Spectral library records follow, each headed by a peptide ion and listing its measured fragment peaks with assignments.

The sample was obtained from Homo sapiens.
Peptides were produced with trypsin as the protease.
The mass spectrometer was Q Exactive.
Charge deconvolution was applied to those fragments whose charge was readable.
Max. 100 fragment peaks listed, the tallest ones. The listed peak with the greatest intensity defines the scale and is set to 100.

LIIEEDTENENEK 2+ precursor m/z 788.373
147.112 5 y1
175.119 1
199.180 77 a2
215.138 14 int(IE-CO)
227.175 67 b2
243.133 22 int(IE)
244.092 2 int(EN)
258.144 3 y2-H2O
259.090 2 int(EE)
276.153 2 y2
295.237 1
328.112 1
340.258 9 b3
355.161 1
356.108 2 int(EED-H2O)
356.216 5 int(IIE)
372.174 7 int(IEE)
374.121 1 int(EED)
390.196 8 y3
439.146 1
441.305 1 a4
457.157 1
469.302 5 b4
474.180 1 int(TENE)
485.260 2 int(IIEE)
487.193 1
501.231 3 y4-H2O
519.241 6 y4
530.336 4
601.239 1
604.209 1
610.249 2
616.259 1 y5-NH3
633.282 19 y5
657.776 2
700.259 1
745.298 1 y6-NH3
762.324 7 y6
832.300 1
839.408 2
846.344 1 y7-NH3
862.441 1
863.368 21 y7
907.929 1
922.425 1
948.472 5
960.378 8 y8-H2O
978.397 36 y8
1089.430 7 y9-H2O
1090.406 6 y9-NH3
1107.439 70 y9
1201.446 1
1216.622 1
1217.608 2
1218.462 22 y10-H2O
1236.481 92 y10
1331.551 9 y11-H2O
1349.565 100 y11
Certainty: near certain, 99%

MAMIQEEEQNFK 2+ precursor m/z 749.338
147.112 12 y1
151.306 5
162.406 6
172.114 6
175.088 37 a2
203.084 100 b2
217.135 37
228.132 8
230.111 7
242.149 10 int(IQ)
244.092 6
289.104 11
316.167 6 int(AMI)
334.123 89 b3
373.194 8
395.777 8
408.221 14 y3
419.212 11
516.196 10
517.227 11 y8-H2O++
518.270 10 y4-H2O
519.253 13 y4-NH3
536.298 8
560.278 9
618.809 9
664.250 11
665.324 14 y5
794.367 30 y6
923.411 49 y7
924.426 11
1033.443 16 y8-H2O
1034.434 73 y8-NH3
1051.451 92 y8
1164.563 52 y9
1180.543 9
Certainty: near certain, 99%

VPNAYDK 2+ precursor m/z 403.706
147.111 4 y1
158.092 5 int(NA-CO)
167.081 4
169.133 2 a2
175.119 20
184.107 2 int(PN-CO)
186.087 1 int(NA)
197.127 2 b2
212.102 6 int(PN)
214.101 1
226.118 1
240.098 1
255.142 1
262.138 6 y2
273.117 2
283.139 7 int(PNA)
288.202 2
319.170 1
383.204 1
383.572 1
416.261 4
418.204 2
425.201 8 y3
446.202 1 int(PNAY)
464.173 1 int(NAYD)
496.240 10 y4
520.296 1
527.295 3
535.202 1
544.320 2
545.320 2
561.231 6 int(PNAYD)
590.323 1
593.257 4 y5-NH3
604.483 1
610.280 26 y5
690.302 2
690.309 7 y6-NH3
705.378 8
707.333 100 y6
786.408 13
Certainty: near certain, 99%

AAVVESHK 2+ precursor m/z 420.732
141.091 2
142.464 2
143.081 22 b2
143.117 11
147.112 2 y1
149.023 25
156.076 5
171.148 13 int(VV-CO)
175.118 5
197.103 2 int(SH-CO)
197.127 4
199.142 3 int(VV)
213.422 2
225.097 13 int(SH)
242.149 15 b3
261.527 2
275.125 3
284.169 13 y2
300.159 3 y5++
309.434 2
323.822 2
324.804 4
334.171 2
349.258 3
353.193 2 y3-H2O
354.140 9 int(ESH)
371.202 15 y3
385.213 9 y7++
387.166 3
400.873 3
405.166 3
416.261 5
453.204 3
482.236 14 y4-H2O
500.244 41 y4
503.292 11
506.272 3
581.310 4
599.312 100 y5
615.356 6
664.333 2
698.378 76 y6
702.385 19
712.382 4
769.418 3 y7
821.437 10
Certainty: near certain, 99%

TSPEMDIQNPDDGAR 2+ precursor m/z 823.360
141.677 2
161.091 2 a2
175.119 2 y1
194.205 2
199.107 11 int(PE-CO)
227.102 28 int(PE)
255.696 2
303.176 22 y3
358.144 10 int(PEM)
367.764 2
418.205 9 y4
450.100 2
473.170 30 int(PEMD)
503.820 2
558.260 3
560.283 14
586.253 4 int(PEMDI)
630.281 43 y6
659.345 3
744.324 27 y7
754.810 3
790.908 4
855.359 5 y8-NH3
872.387 38 y8
985.475 20 y9
1100.490 22 y10
1101.516 4
1231.545 37 y11
1457.630 100 y13
Certainty: near certain, 99%